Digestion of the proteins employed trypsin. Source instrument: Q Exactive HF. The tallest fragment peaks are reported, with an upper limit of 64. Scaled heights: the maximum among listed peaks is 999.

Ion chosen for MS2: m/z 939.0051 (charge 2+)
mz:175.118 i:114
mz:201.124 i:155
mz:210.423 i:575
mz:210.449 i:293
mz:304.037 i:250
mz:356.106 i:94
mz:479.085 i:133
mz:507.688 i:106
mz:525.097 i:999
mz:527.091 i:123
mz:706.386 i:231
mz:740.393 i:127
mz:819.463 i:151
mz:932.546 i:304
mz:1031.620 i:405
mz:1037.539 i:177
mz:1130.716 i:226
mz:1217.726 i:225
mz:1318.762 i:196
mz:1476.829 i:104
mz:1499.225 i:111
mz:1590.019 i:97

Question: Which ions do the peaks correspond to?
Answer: y1+ +R at 175.12, y6+ at 706.39, y7+ +L at 819.46, y8+ +L at 932.55, y9+ +V at 1031.62, y11+ +SV at 1217.73, y12+ +T at 1318.76, y14+ +GT at 1476.83, a2+ at 201.12

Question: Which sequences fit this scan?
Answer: EVGDGTTSVVLLAAEFLR - 99%